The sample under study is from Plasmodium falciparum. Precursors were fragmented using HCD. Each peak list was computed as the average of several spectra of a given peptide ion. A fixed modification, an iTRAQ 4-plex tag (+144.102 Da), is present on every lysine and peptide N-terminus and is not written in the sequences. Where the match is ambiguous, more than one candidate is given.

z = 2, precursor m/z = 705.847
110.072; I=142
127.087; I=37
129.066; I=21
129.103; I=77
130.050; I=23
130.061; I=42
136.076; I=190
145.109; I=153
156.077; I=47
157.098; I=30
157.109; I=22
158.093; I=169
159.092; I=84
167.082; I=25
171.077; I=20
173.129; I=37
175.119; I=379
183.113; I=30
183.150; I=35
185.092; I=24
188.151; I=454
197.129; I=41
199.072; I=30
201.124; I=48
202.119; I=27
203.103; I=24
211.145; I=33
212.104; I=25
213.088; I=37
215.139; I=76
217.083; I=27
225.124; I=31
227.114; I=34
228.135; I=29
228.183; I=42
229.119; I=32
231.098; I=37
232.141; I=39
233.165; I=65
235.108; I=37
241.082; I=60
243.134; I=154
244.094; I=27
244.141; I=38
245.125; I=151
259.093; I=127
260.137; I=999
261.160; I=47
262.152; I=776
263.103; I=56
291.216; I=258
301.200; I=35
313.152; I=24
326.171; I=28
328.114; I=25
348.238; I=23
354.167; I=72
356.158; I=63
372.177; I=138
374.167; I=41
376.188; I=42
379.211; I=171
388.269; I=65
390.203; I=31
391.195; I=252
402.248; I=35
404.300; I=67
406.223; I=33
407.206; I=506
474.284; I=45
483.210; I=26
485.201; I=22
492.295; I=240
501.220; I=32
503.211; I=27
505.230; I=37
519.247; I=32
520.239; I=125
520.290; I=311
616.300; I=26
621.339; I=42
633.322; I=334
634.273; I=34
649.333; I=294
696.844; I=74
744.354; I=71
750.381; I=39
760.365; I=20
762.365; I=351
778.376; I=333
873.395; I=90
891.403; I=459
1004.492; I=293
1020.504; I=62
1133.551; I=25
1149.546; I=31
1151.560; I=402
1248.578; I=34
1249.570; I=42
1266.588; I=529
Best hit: DFLEELEESR 99%
Modified residues: only the fixed ones
Molecular formula: C58[13C]3H95N14[15N]O23
Intensity explained: 72%
Backbone bonds with an ion: 9 of 9
Marked peaks:
intact tag	145.109
y1-H2O	157.109
y1-NH3	158.093
y1	175.119
internal ES-H2O	199.072
internal LE-CO	215.139
internal ES	217.083
internal LE-H2O	225.124
internal EE-CO	231.098
a1	232.141
internal FL-CO	233.165
internal EE-H2O	241.082
internal LE	243.134
y2-H2O	244.141
y2-NH3	245.125
internal EE	259.093
b1	260.137
internal FL	261.160
y2	262.152
internal LEE-H2O	354.167
internal LEE	372.177
y3-NH3	374.167
a2	379.211
internal FLE	390.203
y3	391.195
b2	407.206
a3	492.295
internal EELE	501.220
y4-NH3	503.211
internal FLEE	519.247
y4	520.239
b3	520.290
y5-NH3	616.300
a4	621.339
y5	633.322
b4	649.333
prec-H2O++	696.844
y6-H2O	744.354
a5	750.381
b5-H2O	760.365
y6	762.365
b5	778.376
y7-H2O	873.395
y7	891.403
y8	1004.492
b7	1020.504
y9-H2O	1133.551
b8	1149.546
y9	1151.560